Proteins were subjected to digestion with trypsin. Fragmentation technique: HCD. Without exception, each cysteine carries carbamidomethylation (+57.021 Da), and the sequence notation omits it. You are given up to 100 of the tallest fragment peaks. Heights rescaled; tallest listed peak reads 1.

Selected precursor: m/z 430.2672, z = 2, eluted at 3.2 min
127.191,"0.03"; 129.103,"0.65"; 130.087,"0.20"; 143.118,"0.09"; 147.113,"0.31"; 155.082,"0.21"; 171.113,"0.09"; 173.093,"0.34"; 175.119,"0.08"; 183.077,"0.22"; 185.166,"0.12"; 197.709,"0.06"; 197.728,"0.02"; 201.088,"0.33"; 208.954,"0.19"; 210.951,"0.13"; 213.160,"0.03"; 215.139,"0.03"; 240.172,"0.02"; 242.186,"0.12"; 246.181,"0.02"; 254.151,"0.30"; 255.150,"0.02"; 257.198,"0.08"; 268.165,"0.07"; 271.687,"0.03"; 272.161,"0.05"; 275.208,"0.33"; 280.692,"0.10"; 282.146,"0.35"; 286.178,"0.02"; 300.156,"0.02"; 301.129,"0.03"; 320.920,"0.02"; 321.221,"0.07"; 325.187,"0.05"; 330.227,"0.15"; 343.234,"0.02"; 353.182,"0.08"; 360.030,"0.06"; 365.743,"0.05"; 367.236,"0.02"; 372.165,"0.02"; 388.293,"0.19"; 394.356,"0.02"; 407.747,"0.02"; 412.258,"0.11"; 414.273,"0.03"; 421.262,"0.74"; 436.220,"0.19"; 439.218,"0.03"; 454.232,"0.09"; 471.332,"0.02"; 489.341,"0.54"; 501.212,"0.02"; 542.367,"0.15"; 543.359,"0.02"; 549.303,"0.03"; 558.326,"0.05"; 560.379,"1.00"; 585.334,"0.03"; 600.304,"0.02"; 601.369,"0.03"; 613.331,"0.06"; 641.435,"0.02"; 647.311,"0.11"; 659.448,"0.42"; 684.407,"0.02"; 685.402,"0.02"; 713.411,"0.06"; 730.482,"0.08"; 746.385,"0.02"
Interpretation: EAVATIKK [confident]
Formula: C38H70N10O12
Precursor error: +2.8 ppm
Backbone bonds with an ion: 7 of 7
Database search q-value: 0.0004
Explained peaks: y1-18 at 129.103, y1-17 at 130.087, int(AV-28) at 143.118, y1 at 147.113, int(AV) at 171.113, a2 at 173.093, b2-18 at 183.077, b2 at 201.088, int(TI) at 215.139, int(IK) at 242.186, y2-18 at 257.198, int(ATI-18) at 268.165, y5-18^2 at 271.687, a3 at 272.161, y2 at 275.208, y5^2 at 280.692, b3-18 at 282.146, int(ATI) at 286.178, b3 at 300.156, y6-18^2 at 321.221, y6^2 at 330.227, int(TIK) at 343.234, b4-18 at 353.182, y7^2 at 365.743, y3 at 388.293, int(ATIK) at 414.273, precursor-18^2 at 421.262, b5-18 at 454.232, y4-18 at 471.332, y4 at 489.341, y5-18 at 542.367, y5 at 560.379, y6-18 at 641.435, y6 at 659.448, y7 at 730.482